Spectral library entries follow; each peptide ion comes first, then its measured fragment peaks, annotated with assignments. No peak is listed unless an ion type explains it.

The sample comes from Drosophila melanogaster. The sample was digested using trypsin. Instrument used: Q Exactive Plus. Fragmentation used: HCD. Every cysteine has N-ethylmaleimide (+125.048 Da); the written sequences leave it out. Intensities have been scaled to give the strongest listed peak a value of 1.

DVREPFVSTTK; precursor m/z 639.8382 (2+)
102.06[0.04] (imm. E), 120.08[0.04] (imm. F)
129.10[0.30] (y1-H2O), 130.09[0.08] (y1-NH3)
147.11[0.30] (y1), 187.11[0.03] (a2)
248.16[0.21] (y2), 349.21[0.07] (y3)
371.20[0.05] (b3), 422.22[0.05] (b7++)
436.24[0.10] (y4), 532.79[0.03] (y9++)
557.78[0.05] (b10-H2O++), 573.32[0.06] (y10-H2O++)
582.32[1.00] (y10++), 630.83[0.20] (prec-H2O++)
744.37[0.07] (b6), 779.43[0.04] (y7)
843.44[0.15] (b7), 930.47[0.07] (b8)
1031.52[0.09] (b9), 1132.56[0.06] (b10)
Confidence: very strong, 99%

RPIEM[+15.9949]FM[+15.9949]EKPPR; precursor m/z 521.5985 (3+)
120.08[0.11] (imm. F), 157.11[0.05] (y1-H2O)
175.12[0.17] (y1), 240.14[0.04] (b4-NH3++)
322.17[0.04] (b5++), 369.22[0.24] (y3)
387.20[0.03] (y6++), 496.29[0.04] (b4)
497.32[0.03] (y4), 500.27[1.00] (prec-CH4SO+++)
515.60[0.06] (prec-H2O+++), 626.36[0.07] (y5)
643.32[0.04] (b5), 703.85[0.03] (y11++)
790.39[0.03] (b6)
Confidence: very strong, 99%

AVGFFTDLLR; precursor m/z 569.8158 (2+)
86.10[0.77] (imm. L/I), 120.08[0.51] (imm. F)
143.12[1.00] (a2), 171.11[0.47] (b2)
175.12[0.22] (y1), 177.10[0.17] (GF-CO internal)
199.18[0.03] (LL-CO internal), 205.10[0.07] (GF internal)
227.18[0.05] (LL internal), 228.13[0.21] (b3)
288.20[0.04] (y2), 347.21[0.08] (a4)
352.16[0.03] (GFF internal), 375.20[0.03] (b4)
401.29[0.10] (y3), 516.32[0.07] (y4)
617.36[0.29] (y5), 764.43[0.50] (y6)
911.50[0.11] (y7), 968.52[0.93] (y8)
Confidence: very strong, 99%

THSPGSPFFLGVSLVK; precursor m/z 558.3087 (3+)
120.08[1.00] (imm. F), 129.10[0.14] (y1-H2O)
130.09[0.06] (y1-NH3), 147.11[0.11] (y1)
183.11[0.06] (SL-H2O internal), 201.12[0.05] (SL internal)
215.14[0.04] (y4-NH3++), 217.13[0.09] (PF-CO internal)
233.17[0.10] (FL-CO internal), 239.11[0.08] (b2)
244.13[0.06] (GVS internal), 245.13[0.06] (PF internal)
246.18[0.07] (y2), 261.16[0.05] (FL internal)
300.19[0.04] (VSL internal), 323.65[0.12] (b7-H2O++)
326.15[0.09] (b3), 332.66[0.18] (b7++)
357.21[0.08] (LGVS internal), 359.27[0.05] (y3)
392.20[0.07] (PFF internal), 428.29[0.05] (y4-H2O)
446.30[0.08] (y4), 479.73[0.06] (b9++)
486.24[0.05] (PGSPF internal), 545.37[0.05] (y5)
549.24[0.25] (b6-H2O), 567.25[0.22] (b6)
602.39[0.80] (y6), 715.47[0.36] (y7)
754.89[0.05] (b15-H2O++), 793.36[0.08] (b8-H2O)
811.37[0.35] (b8), 862.54[0.25] (y8)
940.43[0.07] (b9-H2O), 958.44[0.19] (b9)
1009.61[0.04] (y9)
Confidence: very strong, 99%

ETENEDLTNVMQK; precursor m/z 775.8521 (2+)
129.10[0.34] (y1-H2O), 130.09[0.19] (y1-NH3)
147.11[0.45] (y1), 186.12[0.10] (NV-CO internal)
203.10[0.21] (a2), 213.09[0.46] (b2-H2O)
214.12[0.09] (NV internal), 216.10[0.12] (TN internal)
226.08[0.18] (EN-H2O internal), 231.10[0.22] (b2)
244.09[0.28] (EN internal), 245.08[0.06] (ED internal)
257.16[0.13] (y2-H2O), 258.15[0.32] (y2-NH3)
260.11[0.16] (MQ internal), 275.17[0.31] (y2)
342.13[0.30] (b3-H2O), 359.12[0.09] (NED internal)
360.14[0.07] (b3), 373.13[0.05] (ENE internal)
406.21[0.94] (y3), 456.17[0.15] (b4-H2O)
474.18[0.09] (b4), 505.28[0.30] (y4)
585.22[0.38] (b5-H2O), 603.23[0.07] (b5)
619.32[0.48] (y5), 700.24[0.15] (b6-H2O)
718.25[0.07] (b6), 720.37[1.00] (y6)
813.33[0.06] (b7-H2O), 833.45[0.54] (y7)
948.48[0.95] (y8), 1059.51[0.10] (y9-H2O)
1077.53[0.36] (y9), 1127.48[0.11] (b10-H2O)
1174.54[0.09] (y10-NH3), 1191.57[0.47] (y10)
1320.61[0.19] (y11)
Confidence: very strong, 99%

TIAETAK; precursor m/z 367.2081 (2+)
74.06[0.14] (a1), 84.05[0.06] (imm. E-H2O)
84.08[0.10] (imm. K-NH3), 86.10[0.31] (imm. L/I)
102.06[0.03] (imm. E), 129.10[0.19] (y1-H2O)
130.09[0.04] (y1-NH3), 147.11[0.09] (y1)
157.13[0.02] (IA-CO internal), 185.13[0.02] (IA internal)
187.14[1.00] (a2), 197.13[0.03] (b2-H2O)
201.09[0.01] (AE internal), 201.12[0.09] (y2-NH3)
215.14[0.21] (b2), 218.15[0.04] (y2)
284.12[0.02] (AET-H2O internal), 302.13[0.02] (AET internal)
316.68[0.01] (y6++), 319.20[0.06] (y3)
448.24[0.01] (y4), 501.27[0.02] (y5-H2O)
519.28[0.45] (y5), 632.36[0.02] (y6)
Confidence: strong, 85%
Also possible: TLAETAK - very weak, 15%